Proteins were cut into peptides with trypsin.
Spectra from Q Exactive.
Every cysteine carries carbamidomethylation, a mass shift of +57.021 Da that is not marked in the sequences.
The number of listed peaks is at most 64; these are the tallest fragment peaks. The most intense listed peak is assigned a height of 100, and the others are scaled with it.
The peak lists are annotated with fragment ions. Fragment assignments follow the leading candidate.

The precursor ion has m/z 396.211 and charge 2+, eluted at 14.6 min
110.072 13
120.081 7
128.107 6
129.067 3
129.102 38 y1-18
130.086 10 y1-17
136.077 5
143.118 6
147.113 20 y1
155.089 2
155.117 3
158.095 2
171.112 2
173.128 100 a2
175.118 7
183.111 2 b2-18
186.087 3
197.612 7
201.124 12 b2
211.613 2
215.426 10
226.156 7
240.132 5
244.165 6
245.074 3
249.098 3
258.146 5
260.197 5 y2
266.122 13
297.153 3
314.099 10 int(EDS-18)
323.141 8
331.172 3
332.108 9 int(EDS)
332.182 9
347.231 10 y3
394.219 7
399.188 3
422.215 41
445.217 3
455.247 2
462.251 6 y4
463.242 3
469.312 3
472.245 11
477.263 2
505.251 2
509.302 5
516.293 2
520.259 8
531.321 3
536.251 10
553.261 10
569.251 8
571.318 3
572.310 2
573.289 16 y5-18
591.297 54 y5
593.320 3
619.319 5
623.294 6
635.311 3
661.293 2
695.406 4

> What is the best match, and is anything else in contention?
SIEDSIK (prob. 0.98)

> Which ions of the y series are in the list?
y1, y2, y3, y4 and y5.

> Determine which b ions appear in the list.
b2.